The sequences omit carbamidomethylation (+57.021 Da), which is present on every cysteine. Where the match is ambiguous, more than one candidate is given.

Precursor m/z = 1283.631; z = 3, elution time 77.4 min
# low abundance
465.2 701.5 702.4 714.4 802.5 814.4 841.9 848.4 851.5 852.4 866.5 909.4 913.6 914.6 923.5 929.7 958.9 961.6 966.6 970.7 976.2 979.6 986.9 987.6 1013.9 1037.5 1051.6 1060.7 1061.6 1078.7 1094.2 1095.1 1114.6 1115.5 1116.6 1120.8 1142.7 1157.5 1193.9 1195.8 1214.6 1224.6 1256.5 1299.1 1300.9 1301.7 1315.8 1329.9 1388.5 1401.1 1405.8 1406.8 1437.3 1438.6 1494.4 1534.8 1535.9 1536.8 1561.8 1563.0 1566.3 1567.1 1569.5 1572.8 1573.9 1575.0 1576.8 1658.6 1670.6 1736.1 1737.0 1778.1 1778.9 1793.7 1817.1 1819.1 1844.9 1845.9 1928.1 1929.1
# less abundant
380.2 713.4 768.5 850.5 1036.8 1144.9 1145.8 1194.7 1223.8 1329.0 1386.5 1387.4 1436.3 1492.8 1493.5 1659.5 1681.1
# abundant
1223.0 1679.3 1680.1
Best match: TYDLPEFLVDVLGVTDVGAYFPHSVTYHPSCHGR
Estimated probability: 90%
Molecular formula: C176H254N44O52S
Calculated monoisotopic mass: 3847.8304 Da
Matched intensity: 38%
Backbone bonds with an ion: 15 of 33
Observed mass: 3847.871 Da
Annotation:
ion	m/z
y6	713.4
y7	850.5
y9	1114.6
y13	1534.8
y15	1844.9
y18^2	1036.8
y19^2	1094.2
y20^2	1144.9
y22^2	1223.0
y24^2	1329.0
y25^2	1386.5
y30^2	1679.3
b3	380.2
b7	866.5
b8	979.6
b9	1078.7
b12	1405.8
b14	1561.8
b16	1778.1
b6-H2O	701.5
b7-H2O	848.4
b8-H2O	961.6
b9-H2O	1060.7
b6-H2O 13C	702.4
y6 13C	714.4
y7 13C	851.5
b9-H2O 13C	1061.6
y9 13C	1115.5
b14 13C	1563.0
b16 13C	1778.9
y15 13C	1845.9

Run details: Sample from Cutibacterium granulosum DSM 20700. The digesting enzyme was trypsin. Acquired on Orbitrap Fusion Lumos with CID. Low-resolution MS/MS; allow 0.5 m/z on fragment masses.